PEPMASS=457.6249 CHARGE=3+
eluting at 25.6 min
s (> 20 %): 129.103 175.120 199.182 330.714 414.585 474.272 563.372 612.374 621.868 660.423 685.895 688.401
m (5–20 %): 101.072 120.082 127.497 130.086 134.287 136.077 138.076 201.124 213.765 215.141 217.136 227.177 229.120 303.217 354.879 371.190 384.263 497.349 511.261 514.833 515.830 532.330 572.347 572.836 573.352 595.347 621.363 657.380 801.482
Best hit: KLAAIDVPFLRK
Match confidence: confident, 99%
Mods: none | Molecular formula: C65H111N17O15 | Mass error: +6.1 ppm | Bond coverage: 6 of 11 | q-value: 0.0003 | Protein match: HD/PDEase domain protein (DEACI_0302, A0A8S0XAC0) | Location: 127-138 | Species: Acididesulfobacillus acetoxydans | Observed mass: 1369.853 Da | Residues whose order the peaks leave open: K1-A4, F9-L10, R11-K12
Peaks accounted for: 120.082 [imm(F)]; 129.103 [y1-H2O]; 130.086 [y1-NH3]; 303.217 [y2]; 330.714 [y5^2+]; 384.263 [b4]; 497.349 [b5]; 563.372 [y4]; 595.347 [b6-NH3]; 612.374 [b6]; 660.423 [y5]

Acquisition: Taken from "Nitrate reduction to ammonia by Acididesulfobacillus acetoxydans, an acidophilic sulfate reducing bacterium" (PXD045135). This sample is of Acididesulfobacillus acetoxydans origin. The protease used was trypsin. Instrument: Orbitrap Exploris 480 (fragmentation by HCD).